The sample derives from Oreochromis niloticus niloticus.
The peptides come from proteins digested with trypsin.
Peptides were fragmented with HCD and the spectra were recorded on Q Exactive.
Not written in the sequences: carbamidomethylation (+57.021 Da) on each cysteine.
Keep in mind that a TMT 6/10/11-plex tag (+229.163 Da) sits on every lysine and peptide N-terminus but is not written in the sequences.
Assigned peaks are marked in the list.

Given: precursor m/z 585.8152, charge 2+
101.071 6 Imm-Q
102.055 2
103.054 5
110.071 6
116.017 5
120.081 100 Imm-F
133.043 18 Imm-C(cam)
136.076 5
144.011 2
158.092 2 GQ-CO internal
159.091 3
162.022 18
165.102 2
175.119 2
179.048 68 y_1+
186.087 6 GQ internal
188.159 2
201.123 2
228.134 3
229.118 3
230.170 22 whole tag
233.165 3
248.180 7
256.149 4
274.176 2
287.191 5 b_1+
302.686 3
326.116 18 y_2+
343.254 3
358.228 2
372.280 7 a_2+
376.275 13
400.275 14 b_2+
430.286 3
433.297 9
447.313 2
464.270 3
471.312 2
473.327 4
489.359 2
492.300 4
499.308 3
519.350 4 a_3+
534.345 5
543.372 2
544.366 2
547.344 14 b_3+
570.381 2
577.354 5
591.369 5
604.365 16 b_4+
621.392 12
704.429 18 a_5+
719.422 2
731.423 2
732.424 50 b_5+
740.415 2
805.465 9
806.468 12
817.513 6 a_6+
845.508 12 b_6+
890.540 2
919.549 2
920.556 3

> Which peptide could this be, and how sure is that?
GLFGQLFC (prob. 0.99)

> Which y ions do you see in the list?
y1 and y2.

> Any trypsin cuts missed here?
No site was missed.